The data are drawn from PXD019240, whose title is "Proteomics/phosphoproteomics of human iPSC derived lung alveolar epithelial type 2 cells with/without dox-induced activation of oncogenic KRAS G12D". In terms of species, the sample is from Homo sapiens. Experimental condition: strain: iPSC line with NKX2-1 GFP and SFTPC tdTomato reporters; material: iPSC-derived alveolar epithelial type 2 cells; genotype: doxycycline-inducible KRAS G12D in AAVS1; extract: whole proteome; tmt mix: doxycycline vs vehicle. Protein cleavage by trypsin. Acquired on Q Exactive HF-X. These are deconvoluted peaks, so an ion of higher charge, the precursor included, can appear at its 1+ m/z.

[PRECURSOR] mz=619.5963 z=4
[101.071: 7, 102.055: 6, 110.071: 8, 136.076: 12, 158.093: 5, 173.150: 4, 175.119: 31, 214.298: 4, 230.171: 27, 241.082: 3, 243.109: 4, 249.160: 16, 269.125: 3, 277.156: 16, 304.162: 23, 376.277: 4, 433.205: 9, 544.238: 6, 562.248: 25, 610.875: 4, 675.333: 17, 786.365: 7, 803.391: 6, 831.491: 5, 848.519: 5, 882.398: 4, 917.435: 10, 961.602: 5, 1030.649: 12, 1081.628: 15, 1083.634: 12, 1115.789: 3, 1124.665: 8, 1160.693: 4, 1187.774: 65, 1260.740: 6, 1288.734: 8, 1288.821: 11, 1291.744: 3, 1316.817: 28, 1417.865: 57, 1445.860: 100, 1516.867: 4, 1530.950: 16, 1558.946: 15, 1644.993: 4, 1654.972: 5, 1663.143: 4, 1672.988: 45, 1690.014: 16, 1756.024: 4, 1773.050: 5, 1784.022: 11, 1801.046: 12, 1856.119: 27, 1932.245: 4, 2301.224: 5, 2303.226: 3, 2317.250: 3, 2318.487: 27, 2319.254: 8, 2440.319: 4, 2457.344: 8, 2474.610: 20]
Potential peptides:
1. [TMT6plex]-K[TMT6plex]K[TMT6plex]QDEEINQIEEER 0.99
Calculated monoisotopic mass: 2474.3585 Da
Precursor mass error: -1.0 ppm
Backbone bonds with an ion: 10 of 13
Neutral mass: 2474.356 Da
Fragment annotation: imm Q 101.071; imm E 102.055; y1-NH3 158.093; y1 175.119; tag ion 230.171; internal-NQ 243.109; y2 304.162; y3 433.205; y4-H2O 544.238; y4 562.248; y5 675.333; y6-NH3 786.365; y6 803.391; y7 917.435; b4 1187.774; a5 1288.821; b5 1316.817; a6 1417.865; b6 1445.860; a7 1530.950; b7 1558.946; a8 1644.993; b8-H2O 1654.972; b8 1672.988; a9 1773.050; b9-NH3 1784.022; b9 1801.046